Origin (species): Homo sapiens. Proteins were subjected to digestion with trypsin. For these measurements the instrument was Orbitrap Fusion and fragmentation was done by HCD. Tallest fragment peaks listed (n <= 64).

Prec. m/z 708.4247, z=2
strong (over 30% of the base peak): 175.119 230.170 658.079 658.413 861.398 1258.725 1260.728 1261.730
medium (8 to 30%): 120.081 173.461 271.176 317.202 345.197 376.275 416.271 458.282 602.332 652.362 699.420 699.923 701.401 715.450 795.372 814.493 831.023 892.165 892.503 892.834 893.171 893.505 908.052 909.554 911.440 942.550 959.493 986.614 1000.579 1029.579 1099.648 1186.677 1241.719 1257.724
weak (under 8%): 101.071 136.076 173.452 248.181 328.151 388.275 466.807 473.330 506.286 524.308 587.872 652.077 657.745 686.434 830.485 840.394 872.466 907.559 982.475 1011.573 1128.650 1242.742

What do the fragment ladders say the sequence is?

The precursor appears at m/z 708.4247 with charge 2+; its neutral mass is 1414.835 Da.

The y ions, taken from the C-terminus, build up from water plus a proton (19.018):
y1 175.119: +156.101 = R
y(n) 715.450: +540.331 = a gap, not read here
y(n) 1000.579: +285.129 = a gap that may be E + R, or V + W (this step gives no order)
y(n) 1099.648: +99.069 = V
Taking the last y ion from MH+ leaves 316.19 = S with the terminal +229.16

b ions in order from the N-terminus, measured from a proton (1.007):
b1 317.202: +316.195 = S with the terminal +229.16
b2 416.271: +99.069 = V
b(n) 602.332: +186.061 = a gap that may be W, or A + D, or E + G (this step gives no order)
b(n) 701.401: +99.069 = V
b(n) 814.493: +113.092 = L/I
b(n) 942.550: +128.057 = Q
b(n) 1029.579: +87.029 = S
b(n) 1128.650: +99.071 = V
b(n) 1241.719: +113.069 = L/I
Spacing between the final b ion and MH+ minus water: 156.11 = R

The steps fix [+229.1629]-SV{186.061}VLQSVLR, where a mass stands for residues that they leave open. Each L may be isoleucine.

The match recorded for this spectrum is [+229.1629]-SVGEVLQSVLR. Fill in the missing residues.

Gap 186.061 -> GE (186.064)
Calculated mass 1414.835 Da; observed 1414.835 Da.

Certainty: 99%
Fragment assignments:
mz,ion
175.119,y1+
715.450,y6+
1000.579,y9+
1099.648,y10+
317.202,b1+
416.271,b2+
602.332,b4+
701.401,b5+
814.493,b6+
942.550,b7+
1029.579,b8+
1128.650,b9+
1241.719,b10+
271.176,y2-NH3+
1011.573,b8-H2O+
388.275,a2+
699.420,precursor-H2O++
699.923,precursor-NH3++
101.071,Q immonium
230.170,whole tag